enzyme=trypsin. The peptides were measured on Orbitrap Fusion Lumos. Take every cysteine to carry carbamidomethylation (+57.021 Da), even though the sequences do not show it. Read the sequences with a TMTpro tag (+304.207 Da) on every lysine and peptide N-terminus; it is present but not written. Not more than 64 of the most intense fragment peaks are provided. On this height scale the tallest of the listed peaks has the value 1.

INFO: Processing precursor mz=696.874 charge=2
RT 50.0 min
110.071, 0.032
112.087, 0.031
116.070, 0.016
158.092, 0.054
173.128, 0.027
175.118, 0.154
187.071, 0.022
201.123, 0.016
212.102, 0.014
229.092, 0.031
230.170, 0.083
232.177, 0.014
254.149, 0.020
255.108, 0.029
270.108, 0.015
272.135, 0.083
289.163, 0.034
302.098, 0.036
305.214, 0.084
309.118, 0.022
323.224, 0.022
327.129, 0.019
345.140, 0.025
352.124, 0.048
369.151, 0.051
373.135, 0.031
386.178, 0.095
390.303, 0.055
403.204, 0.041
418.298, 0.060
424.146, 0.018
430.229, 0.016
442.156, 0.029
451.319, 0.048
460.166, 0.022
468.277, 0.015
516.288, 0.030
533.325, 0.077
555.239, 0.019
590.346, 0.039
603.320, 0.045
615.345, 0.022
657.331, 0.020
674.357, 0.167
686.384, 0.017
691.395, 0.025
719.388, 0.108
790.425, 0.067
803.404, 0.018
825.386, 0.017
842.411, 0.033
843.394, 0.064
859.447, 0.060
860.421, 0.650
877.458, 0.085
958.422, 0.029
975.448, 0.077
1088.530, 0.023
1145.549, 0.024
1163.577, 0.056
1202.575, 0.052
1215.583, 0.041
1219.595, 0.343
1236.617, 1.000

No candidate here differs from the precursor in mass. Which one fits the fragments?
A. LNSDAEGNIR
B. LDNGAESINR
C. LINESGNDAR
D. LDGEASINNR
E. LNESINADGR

D fits best.

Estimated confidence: very high, 99%
Peaks accounted for: y8 = 860.421 | y6 = 674.357 | y1 = 175.118 | b4 = 719.388 | y3-NH3 = 386.178 | b6 = 877.458 | cleaved tag = 305.214 | y2-NH3 = 272.135 | b2 = 533.325 | y9 = 975.448 | b5 = 790.425 | y8-NH3 = 843.394 | b1 = 418.298 | b6-H2O = 859.447 | a1 = 390.303 | y1-NH3 = 158.092 | y5 = 603.320 | y3 = 403.204 | b3 = 590.346 | internal DGE = 302.098 | y2 = 289.163 | y8-H2O = 842.411 | imm. R-NH3 = 112.087 | internal NN = 229.092 | internal DGEA = 373.135 | y4 = 516.288 | y9-NH3 = 958.422 | internal SI-CO = 173.128 | a4 = 691.395 | internal GEAS = 345.140 | internal GE = 187.071 | y6-NH3 = 657.331 | y7 = 803.404 | internal SI = 201.123